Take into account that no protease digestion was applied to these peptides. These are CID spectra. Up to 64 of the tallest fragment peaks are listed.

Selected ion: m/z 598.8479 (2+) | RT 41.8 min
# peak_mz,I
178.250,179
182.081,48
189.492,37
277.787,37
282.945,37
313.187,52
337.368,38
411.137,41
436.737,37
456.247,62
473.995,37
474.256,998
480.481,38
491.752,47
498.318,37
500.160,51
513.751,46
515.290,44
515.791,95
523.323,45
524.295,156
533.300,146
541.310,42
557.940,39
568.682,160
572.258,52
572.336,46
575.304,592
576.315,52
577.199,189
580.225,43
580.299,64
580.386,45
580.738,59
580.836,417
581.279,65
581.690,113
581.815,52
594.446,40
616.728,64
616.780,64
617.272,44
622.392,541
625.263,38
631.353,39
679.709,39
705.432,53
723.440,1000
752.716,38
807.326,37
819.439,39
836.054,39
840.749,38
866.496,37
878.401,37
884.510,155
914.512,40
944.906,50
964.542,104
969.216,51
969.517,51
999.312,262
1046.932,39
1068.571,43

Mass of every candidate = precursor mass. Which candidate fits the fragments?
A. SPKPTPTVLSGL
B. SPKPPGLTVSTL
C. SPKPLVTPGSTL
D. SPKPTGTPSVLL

C fits best. Matched ions (b and y): 3 for A, 4 for B, 9 for C and 3 for D.

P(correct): 0.99
Fragment ions: 474.256 -> y5+; 575.304 -> y6+; 884.510 -> y9+; 313.187 -> b3+; 523.323 -> b5+; 622.392 -> b6+; 723.440 -> b7+; 964.542 -> b10+; 533.300 -> b11++; 456.247 -> y5-H2O+; 866.496 -> y9-H2O+; 705.432 -> b7-H2O+; 524.295 -> b11-H2O++